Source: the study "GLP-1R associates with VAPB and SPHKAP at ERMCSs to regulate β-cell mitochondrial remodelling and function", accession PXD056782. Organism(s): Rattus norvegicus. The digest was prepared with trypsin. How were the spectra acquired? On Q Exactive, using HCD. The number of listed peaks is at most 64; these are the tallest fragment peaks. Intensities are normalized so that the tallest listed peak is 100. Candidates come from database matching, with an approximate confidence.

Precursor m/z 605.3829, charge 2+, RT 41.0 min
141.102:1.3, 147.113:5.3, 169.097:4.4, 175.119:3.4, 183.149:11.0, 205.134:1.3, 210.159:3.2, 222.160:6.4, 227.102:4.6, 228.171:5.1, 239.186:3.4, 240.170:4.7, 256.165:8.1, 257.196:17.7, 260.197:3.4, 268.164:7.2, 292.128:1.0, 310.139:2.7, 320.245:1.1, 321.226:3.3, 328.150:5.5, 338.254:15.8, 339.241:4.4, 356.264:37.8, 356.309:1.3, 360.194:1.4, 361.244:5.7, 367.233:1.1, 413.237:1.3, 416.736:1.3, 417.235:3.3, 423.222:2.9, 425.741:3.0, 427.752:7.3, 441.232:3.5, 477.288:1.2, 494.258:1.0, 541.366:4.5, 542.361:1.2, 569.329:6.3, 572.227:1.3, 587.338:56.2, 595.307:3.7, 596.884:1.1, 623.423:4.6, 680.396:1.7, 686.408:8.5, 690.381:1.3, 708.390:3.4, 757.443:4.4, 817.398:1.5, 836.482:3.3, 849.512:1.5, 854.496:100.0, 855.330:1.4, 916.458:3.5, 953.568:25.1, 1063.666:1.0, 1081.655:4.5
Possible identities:
1) KKVPAVPETLK - 99%
Modified residues: none | Share of listed intensity explained: 83% | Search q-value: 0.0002 | Precursor neutral mass: 1208.751 Da
Fragment ions:
- 147.113: y1
- 260.197: y2
- 361.244: y3
- 587.338: y5
- 686.408: y6
- 757.443: y7
- 854.496: y8
- 427.752: y8^2
- 953.568: y9
- 477.288: y9^2
- 1081.655: y10
- 257.196: b2
- 356.264: b3
- 623.423: b6
- 849.512: b8
- 569.329: y5-H2O
- 836.482: y8-H2O
- 239.186: b2-H2O
- 240.170: b2-NH3
- 338.254: b3-H2O
- 339.241: b3-NH3
- 141.102: int PA-CO
- 169.097: int PA
- 227.102: int PE
- 228.171: int KV
- 268.164: int VPA
- 310.139: int PET-H2O
- 328.150: int PET
- 367.233: int VPAV
- 441.232: int PETL
- 494.258: int PAVPE
- 595.307: int PAVPET